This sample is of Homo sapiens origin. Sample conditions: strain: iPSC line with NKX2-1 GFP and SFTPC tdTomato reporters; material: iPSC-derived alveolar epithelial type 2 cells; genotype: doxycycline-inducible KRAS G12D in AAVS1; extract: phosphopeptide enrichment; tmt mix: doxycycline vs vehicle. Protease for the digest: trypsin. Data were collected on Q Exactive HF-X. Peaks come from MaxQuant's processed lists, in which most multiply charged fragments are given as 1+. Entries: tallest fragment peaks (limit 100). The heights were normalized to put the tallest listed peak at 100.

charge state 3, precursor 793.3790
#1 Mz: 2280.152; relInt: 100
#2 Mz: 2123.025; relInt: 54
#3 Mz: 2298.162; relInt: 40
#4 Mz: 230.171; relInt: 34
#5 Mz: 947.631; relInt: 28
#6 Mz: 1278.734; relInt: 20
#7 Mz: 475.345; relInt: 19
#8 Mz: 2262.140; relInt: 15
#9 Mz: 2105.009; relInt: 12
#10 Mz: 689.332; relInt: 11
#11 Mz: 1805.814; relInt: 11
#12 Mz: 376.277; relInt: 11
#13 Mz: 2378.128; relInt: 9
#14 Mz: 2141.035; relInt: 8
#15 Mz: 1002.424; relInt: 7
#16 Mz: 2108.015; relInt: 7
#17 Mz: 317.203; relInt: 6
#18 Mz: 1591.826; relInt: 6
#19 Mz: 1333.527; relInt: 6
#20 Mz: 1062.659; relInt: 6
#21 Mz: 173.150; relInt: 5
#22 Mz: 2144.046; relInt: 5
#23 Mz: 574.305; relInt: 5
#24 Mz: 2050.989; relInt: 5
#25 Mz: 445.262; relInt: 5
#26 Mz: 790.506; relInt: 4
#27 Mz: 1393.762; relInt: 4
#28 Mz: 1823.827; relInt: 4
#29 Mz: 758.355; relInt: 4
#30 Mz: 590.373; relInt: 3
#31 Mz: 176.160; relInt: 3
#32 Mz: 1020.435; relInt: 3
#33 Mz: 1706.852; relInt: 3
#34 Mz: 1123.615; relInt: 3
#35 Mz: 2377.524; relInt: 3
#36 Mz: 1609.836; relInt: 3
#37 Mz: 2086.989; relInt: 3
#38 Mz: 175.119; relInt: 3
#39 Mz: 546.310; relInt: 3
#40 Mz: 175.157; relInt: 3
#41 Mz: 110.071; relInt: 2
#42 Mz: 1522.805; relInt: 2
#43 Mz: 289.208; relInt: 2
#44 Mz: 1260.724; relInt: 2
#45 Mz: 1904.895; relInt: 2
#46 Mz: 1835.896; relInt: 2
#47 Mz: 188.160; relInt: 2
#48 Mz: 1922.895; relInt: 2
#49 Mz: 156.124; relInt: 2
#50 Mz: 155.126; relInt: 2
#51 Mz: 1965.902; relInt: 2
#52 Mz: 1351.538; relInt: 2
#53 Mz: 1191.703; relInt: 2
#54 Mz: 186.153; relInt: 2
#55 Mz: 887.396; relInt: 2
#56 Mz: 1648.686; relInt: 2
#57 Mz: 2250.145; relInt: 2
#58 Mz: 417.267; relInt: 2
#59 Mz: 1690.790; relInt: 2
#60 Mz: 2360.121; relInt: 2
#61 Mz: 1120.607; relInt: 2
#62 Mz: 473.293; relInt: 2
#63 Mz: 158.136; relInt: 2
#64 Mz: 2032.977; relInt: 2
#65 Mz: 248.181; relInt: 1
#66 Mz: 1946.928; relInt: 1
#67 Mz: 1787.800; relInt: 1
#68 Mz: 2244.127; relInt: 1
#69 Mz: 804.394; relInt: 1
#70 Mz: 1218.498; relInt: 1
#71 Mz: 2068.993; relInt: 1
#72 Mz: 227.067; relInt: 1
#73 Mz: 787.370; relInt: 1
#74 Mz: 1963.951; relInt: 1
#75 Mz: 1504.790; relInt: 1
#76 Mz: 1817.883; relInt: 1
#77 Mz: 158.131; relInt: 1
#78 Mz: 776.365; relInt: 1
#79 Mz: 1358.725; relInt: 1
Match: (+229.16)-SQEDS(+79.97)EDSEDK(+229.16)DVK(+229.16)
Certainty: probable, 95%
Modified residues: a TMT 6/10/11-plex tag on the N-terminus, phosphorylation on S5, a TMT 6/10/11-plex tag on K11 and a TMT 6/10/11-plex tag on K14 | Molecular formula: C86[13C]12H160N20[15N]3O42P | Precursor error: +0.4 ppm | Intensity explained: 41% | Protein match: Nuclear ubiquitous casein and cyclin-dependent kinase substrate 1 (NUCKS1, Q9H1E3) | Taxon: Homo sapiens
Fragment annotation:
230.171 cleaved tag
947.631 y4
1278.734 y7
475.345 y2
689.332 b4
1805.814 b12-H3PO4
376.277 y1
2378.128 precursor
1002.424 b7-H3PO4
317.203 b1
1591.826 y10-H3PO4
1333.527 b10-H3PO4
1062.659 y5
574.305 b3
445.262 b2
1393.762 y8
758.355 b5-H3PO4
590.373 y3
1706.852 y11-H3PO4
546.310 a3
1522.805 y9
289.208 a1
1260.724 y7-H2O
1904.895 b13-H3PO4
1835.896 y12-H3PO4
1191.703 y6
887.396 b6-H3PO4
417.267 a2
1690.790 b11-H3PO4
1787.800 y11-NH3
1218.498 b9-H3PO4
787.370 precursor-H2O³⁺
1963.951 y13-H3PO4
1504.790 y9-H2O